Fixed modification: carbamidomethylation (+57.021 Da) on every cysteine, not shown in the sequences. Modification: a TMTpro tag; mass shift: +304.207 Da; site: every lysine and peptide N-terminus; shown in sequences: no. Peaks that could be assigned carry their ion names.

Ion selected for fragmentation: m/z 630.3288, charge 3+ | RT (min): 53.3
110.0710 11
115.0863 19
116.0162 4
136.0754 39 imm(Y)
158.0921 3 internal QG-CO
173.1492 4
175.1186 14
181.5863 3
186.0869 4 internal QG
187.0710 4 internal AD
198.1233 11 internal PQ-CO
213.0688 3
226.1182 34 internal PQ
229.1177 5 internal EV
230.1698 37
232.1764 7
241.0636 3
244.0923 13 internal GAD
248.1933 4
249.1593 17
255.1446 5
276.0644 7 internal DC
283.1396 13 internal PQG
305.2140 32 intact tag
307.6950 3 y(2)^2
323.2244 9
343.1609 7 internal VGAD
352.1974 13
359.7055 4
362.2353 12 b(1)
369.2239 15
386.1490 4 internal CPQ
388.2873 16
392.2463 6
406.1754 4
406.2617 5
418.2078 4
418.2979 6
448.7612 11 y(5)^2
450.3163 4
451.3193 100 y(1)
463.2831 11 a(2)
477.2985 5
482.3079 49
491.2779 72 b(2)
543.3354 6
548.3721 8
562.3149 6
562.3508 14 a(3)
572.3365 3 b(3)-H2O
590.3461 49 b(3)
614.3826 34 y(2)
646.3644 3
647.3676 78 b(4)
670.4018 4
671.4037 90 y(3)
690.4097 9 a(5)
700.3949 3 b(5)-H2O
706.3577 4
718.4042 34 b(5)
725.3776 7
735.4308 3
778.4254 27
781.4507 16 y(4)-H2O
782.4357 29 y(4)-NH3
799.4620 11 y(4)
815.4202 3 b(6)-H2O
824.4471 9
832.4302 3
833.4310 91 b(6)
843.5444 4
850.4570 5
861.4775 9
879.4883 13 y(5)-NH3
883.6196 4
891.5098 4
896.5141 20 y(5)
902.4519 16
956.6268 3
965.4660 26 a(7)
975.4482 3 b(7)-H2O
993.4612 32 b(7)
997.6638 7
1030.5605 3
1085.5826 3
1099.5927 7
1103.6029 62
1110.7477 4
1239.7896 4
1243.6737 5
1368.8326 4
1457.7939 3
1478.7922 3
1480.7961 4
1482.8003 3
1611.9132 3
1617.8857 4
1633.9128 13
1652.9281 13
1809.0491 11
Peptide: GEVGADCPQGYK (99%)
PTMs: only the fixed ones; Elemental formula: C69[13C]14H131N17[15N]4O26S; Calculated monoisotopic mass: 1887.9646 Da; Share of listed intensity explained: 63%; Bond coverage: 11 of 11; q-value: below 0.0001; Precursor neutral mass: 1887.965 Da; Residues whose order the peaks leave open: none

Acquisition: Sample source (organism): Mus musculus. Recorded for this sample: material: chondrocytes; extract: total protein (unenriched); fraction: 09. The sample was digested using trypsin. The peptides were measured on Orbitrap Fusion Lumos.